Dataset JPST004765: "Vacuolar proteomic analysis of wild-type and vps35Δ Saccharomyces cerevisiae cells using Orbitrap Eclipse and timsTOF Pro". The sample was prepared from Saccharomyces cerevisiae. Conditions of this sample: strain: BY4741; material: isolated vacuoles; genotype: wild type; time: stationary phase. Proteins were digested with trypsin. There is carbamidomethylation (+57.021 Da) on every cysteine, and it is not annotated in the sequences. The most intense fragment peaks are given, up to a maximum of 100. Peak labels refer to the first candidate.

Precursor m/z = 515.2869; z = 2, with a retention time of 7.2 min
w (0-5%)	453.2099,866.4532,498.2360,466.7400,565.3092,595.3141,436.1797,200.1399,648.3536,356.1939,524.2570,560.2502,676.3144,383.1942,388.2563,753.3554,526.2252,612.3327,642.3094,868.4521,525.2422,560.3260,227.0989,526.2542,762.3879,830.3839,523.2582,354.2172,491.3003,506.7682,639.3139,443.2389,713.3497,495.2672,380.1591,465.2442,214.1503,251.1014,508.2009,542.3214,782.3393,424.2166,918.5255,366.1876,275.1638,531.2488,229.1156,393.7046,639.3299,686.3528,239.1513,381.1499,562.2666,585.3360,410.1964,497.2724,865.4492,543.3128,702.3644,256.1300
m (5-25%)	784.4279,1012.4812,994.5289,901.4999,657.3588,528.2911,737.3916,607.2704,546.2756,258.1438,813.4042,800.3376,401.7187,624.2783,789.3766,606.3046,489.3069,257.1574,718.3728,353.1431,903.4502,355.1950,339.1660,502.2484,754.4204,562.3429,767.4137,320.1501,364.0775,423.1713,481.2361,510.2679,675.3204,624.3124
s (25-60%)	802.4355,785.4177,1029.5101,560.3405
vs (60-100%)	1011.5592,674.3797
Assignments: 200.1399 [a2]; 257.1574 [y2-H2O]; 258.1438 [y2-NH3]; 339.1660 [b3-NH3]; 356.1939 [b3]; 388.2563 [y3]; 401.7187 [y7(2+)]; 453.2099 [b4-NH3]; 489.3069 [y4]; 506.7682 [prec-NH3(2+)]; 523.2582 [b5-H2O]; 542.3214 [y5-H2O]; 543.3128 [y5-NH3]; 560.3405 [y5]; 624.3124 [b6-H2O]; 642.3094 [b6]; 657.3588 [y6-NH3]; 674.3797 [y6]; 737.3916 [b7-H2O]; 784.4279 [y7-H2O]; 785.4177 [y7-NH3]; 802.4355 [y7]; 865.4492 [b8-H2O]; 866.4532 [b8-NH3]; 901.4999 [y8]
Candidate peptides: {"QVQNATLQK": "near certain"}
Elemental formula: C43H76N14O15
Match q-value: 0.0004
Protein match: rRNA-processing protein EBP2 (EBP2, P36049)
Residues: 317-325
Species: Saccharomyces cerevisiae
Neutral mass: 1028.559 Da
Residues the ladder does not order: L7-K9